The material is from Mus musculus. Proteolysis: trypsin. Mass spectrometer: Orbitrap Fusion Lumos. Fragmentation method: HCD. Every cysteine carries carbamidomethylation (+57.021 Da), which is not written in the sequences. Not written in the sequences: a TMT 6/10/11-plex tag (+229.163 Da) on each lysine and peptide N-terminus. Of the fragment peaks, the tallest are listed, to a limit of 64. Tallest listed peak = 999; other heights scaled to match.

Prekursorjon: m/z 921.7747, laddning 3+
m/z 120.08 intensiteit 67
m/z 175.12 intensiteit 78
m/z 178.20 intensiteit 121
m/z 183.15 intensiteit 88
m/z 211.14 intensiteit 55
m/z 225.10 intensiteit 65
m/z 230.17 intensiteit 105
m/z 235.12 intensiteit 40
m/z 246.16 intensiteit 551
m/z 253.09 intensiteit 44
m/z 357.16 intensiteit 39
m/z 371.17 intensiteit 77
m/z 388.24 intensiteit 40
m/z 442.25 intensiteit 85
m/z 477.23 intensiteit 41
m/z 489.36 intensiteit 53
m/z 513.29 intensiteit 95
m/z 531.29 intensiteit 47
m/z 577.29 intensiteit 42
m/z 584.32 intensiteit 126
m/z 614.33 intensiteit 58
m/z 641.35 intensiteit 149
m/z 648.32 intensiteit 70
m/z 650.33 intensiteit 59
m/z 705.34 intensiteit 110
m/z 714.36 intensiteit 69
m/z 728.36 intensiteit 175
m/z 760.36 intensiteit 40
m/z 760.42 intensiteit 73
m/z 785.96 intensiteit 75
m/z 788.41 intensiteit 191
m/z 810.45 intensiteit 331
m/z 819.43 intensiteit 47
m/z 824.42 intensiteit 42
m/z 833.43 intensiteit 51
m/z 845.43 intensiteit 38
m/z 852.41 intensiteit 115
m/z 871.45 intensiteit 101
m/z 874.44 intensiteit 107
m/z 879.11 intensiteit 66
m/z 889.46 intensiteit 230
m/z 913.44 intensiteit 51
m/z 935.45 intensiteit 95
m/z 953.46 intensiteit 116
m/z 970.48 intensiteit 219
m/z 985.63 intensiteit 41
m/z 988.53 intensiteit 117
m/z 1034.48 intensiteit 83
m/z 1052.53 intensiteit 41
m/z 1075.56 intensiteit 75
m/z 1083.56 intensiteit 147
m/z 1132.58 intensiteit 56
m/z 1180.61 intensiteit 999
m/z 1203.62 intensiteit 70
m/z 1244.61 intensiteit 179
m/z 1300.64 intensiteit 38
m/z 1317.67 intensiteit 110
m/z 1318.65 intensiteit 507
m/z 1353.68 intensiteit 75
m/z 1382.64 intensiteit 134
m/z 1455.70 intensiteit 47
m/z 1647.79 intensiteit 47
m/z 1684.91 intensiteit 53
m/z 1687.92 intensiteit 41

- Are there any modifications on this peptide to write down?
  Yes, modified as follows: oxidation on M1 and oxidation on M19.

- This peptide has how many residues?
  It contains 24 residues.

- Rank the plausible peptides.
  1. M(ox)EAAGFTVSGADHPICPVM(ox)LGDAR (0.99)

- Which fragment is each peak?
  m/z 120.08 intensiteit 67 [Imm-F]
m/z 175.12 intensiteit 78 [y1]
m/z 178.20 intensiteit 121 [none]
m/z 183.15 intensiteit 88 [none]
m/z 211.14 intensiteit 55 [none]
m/z 225.10 intensiteit 65 [none]
m/z 230.17 intensiteit 105 [intact tag]
m/z 235.12 intensiteit 40 [none]
m/z 246.16 intensiteit 551 [y2]
m/z 253.09 intensiteit 44 [none]
m/z 357.16 intensiteit 39 [internal CPV]
m/z 371.17 intensiteit 77 [internal PIC]
m/z 388.24 intensiteit 40 [none]
m/z 442.25 intensiteit 85 [b2-CH4SO]
m/z 477.23 intensiteit 41 [none]
m/z 489.36 intensiteit 53 [none]
m/z 513.29 intensiteit 95 [b3-CH4SO]
m/z 531.29 intensiteit 47 [y5]
m/z 577.29 intensiteit 42 [b3]
m/z 584.32 intensiteit 126 [b4-CH4SO]
m/z 614.33 intensiteit 58 [y6-CH4SO]
m/z 641.35 intensiteit 149 [b5-CH4SO]
m/z 648.32 intensiteit 70 [b4]
m/z 650.33 intensiteit 59 [none]
m/z 705.34 intensiteit 110 [b5]
m/z 714.36 intensiteit 69 [none]
m/z 728.36 intensiteit 175 [none]
m/z 760.36 intensiteit 40 [b13²⁺]
m/z 760.42 intensiteit 73 [none]
m/z 785.96 intensiteit 75 [none]
m/z 788.41 intensiteit 191 [b6-CH4SO]
m/z 810.45 intensiteit 331 [y8-CH4SO]
m/z 819.43 intensiteit 47 [none]
m/z 824.42 intensiteit 42 [a6]
m/z 833.43 intensiteit 51 [none]
m/z 845.43 intensiteit 38 [none]
m/z 852.41 intensiteit 115 [b6]
m/z 871.45 intensiteit 101 [none]
m/z 874.44 intensiteit 107 [y8]
m/z 879.11 intensiteit 66 [none]
m/z 889.46 intensiteit 230 [b7-CH4SO]
m/z 913.44 intensiteit 51 [none]
m/z 935.45 intensiteit 95 [b7-H2O]
m/z 953.46 intensiteit 116 [b7]
m/z 970.48 intensiteit 219 [y9-CH4SO]
m/z 985.63 intensiteit 41 [none]
m/z 988.53 intensiteit 117 [b8-CH4SO]
m/z 1034.48 intensiteit 83 [y9]
m/z 1052.53 intensiteit 41 [b8]
m/z 1075.56 intensiteit 75 [b9-CH4SO]
m/z 1083.56 intensiteit 147 [y10-CH4SO]
m/z 1132.58 intensiteit 56 [b10-CH4SO]
m/z 1180.61 intensiteit 999 [y11-CH4SO]
m/z 1203.62 intensiteit 70 [b11-CH4SO]
m/z 1244.61 intensiteit 179 [y11]
m/z 1300.64 intensiteit 38 [none]
m/z 1317.67 intensiteit 110 [y12-CH4SO]
m/z 1318.65 intensiteit 507 [b12-CH4SO]
m/z 1353.68 intensiteit 75 [none]
m/z 1382.64 intensiteit 134 [b12]
m/z 1455.70 intensiteit 47 [b13-CH4SO]
m/z 1647.79 intensiteit 47 [y16-CH4SO]
m/z 1684.91 intensiteit 53 [none]
m/z 1687.92 intensiteit 41 [none]

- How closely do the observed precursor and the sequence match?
  Referenced to the computed m/z of 921.7749, the error is -0.2 ppm.

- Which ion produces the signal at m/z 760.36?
  Ion: b13²⁺. m/z: 760.36. Corresponds to the first 13 residues (MEAAGFTVSGADH), charge 2+.